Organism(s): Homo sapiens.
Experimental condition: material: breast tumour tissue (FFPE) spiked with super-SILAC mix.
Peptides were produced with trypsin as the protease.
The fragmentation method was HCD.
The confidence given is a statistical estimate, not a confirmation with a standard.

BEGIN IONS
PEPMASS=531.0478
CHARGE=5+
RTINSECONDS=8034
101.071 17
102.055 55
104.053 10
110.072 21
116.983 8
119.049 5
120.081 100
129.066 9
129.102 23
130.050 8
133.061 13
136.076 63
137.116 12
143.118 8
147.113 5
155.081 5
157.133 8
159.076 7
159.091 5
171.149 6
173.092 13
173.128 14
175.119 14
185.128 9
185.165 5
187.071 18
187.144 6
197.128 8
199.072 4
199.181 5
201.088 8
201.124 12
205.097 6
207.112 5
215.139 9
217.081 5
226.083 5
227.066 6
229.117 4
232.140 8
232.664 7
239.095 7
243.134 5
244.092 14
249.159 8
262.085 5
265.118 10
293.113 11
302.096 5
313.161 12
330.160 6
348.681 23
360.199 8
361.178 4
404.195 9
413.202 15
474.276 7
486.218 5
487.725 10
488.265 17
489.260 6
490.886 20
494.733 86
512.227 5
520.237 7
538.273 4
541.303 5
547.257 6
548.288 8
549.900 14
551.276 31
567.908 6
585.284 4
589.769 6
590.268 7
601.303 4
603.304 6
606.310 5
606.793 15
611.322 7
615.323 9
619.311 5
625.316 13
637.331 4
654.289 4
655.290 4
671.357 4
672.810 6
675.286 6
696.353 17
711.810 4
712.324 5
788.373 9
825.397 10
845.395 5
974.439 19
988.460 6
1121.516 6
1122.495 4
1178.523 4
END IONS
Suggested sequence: TC(cam)LHYLGEFGEDQIYEAHQQGR
How sure: almost certain
Formula: C115H167N33O38S | Precursor error: +5.9 ppm | Matched intensity: 64% | Bond coverage: 18 of 21 | From protein: Marginal zone B- and B1-cell-specific protein (MZB1, Q8WU39) | Neutral mass: 2650.203 Da | Stretches of unproven order: T1-C2, L3-H4, H18-Q19
Peak labels: {"y1": 175.119, "y2": 232.140, "y3": 360.199, "y5": 625.316, "y5^2+": 313.161, "y6": 696.353, "y6^2+": 348.681, "y7": 825.397, "y7^2+": 413.202, "y8": 988.460, "y8^2+": 494.733, "y8^3+": 330.160, "y9^2+": 551.276, "y11^2+": 672.810, "b2": 262.085, "b4": 512.227, "b5": 675.286, "b6": 788.373, "b7": 845.395, "b8": 974.439, "b8^2+": 487.725, "b9": 1121.516, "b10": 1178.523, "b10^2+": 589.769, "b11^2+": 654.289, "b12^2+": 711.810, "y7-H2O^2+": 404.195, "y8-NH3^2+": 486.218, "y10-NH3^2+": 606.793, "internal GE-CO": 159.076, "internal EA-CO": 173.092, "internal GE": 187.071, "internal EA": 201.088, "internal FG": 205.097, "internal DQ": 244.092, "internal YE-CO": 265.118, "internal YE": 293.113, "internal GED": 302.096, "internal DQIY": 520.237, "imm(Q)": 101.071, "imm(E)": 102.055, "imm(H)": 110.072, "imm(F)": 120.081, "imm(Y)": 136.076, "b10^2+ isotope": 590.268}